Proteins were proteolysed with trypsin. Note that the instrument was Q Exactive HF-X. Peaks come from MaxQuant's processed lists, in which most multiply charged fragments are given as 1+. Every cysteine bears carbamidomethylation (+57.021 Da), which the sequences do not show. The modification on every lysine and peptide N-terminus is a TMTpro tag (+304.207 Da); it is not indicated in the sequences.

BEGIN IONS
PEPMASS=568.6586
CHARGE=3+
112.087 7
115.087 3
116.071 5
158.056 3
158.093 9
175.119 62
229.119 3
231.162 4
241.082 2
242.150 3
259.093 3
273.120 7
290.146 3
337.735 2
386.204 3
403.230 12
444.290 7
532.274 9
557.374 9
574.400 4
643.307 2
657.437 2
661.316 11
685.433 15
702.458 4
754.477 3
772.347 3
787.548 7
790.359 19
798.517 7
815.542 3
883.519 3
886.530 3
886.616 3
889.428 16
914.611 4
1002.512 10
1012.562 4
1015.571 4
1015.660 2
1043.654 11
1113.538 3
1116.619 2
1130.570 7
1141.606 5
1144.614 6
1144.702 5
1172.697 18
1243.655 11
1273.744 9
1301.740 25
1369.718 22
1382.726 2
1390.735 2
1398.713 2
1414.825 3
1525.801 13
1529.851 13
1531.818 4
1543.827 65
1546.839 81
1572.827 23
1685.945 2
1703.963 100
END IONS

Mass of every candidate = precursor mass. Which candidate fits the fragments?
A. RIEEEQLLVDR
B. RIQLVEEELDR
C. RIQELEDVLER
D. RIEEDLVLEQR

Answer: B (RIQLVEEELDR).

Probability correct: 0.99
Labelled peaks: y1+ +R (175.119), y2+ +D (290.146), y3+ +L (403.230), y4+ +E (532.274), y5+ +E (661.316), y6+ +E (790.359), y7+ +V (889.428), y8+ +L (1002.512), y9+ +Q (1130.570), y10+ +I (1243.655), b1++ +R (231.162), b2+ +I (574.400), b3+ +Q (702.458), b4+ +L (815.542), b5+ +V (914.611), b6+ +E (1043.654), b7+ +E (1172.697), b8+ +E (1301.740), b9+ +L (1414.825), b10+ +D (1529.851), y1-NH3+ (158.093), y2-NH3+ (273.120), y3-NH3+ (386.204), y5-H2O+ (643.307), y6-H2O+ (772.347), y9-NH3+ (1113.538), b2-NH3+ (557.374), b3-NH3+ (685.433), b4-NH3+ (798.517), a4+ (787.548), a5+ (886.616), a6+ (1015.660), a7+ (1144.702), a8+ (1273.744), p+ (1703.963), int. VE (229.119), int. EE-H2O (241.082), int. IQ (242.150), int. EE (259.093), imm(R-NH3) (112.087)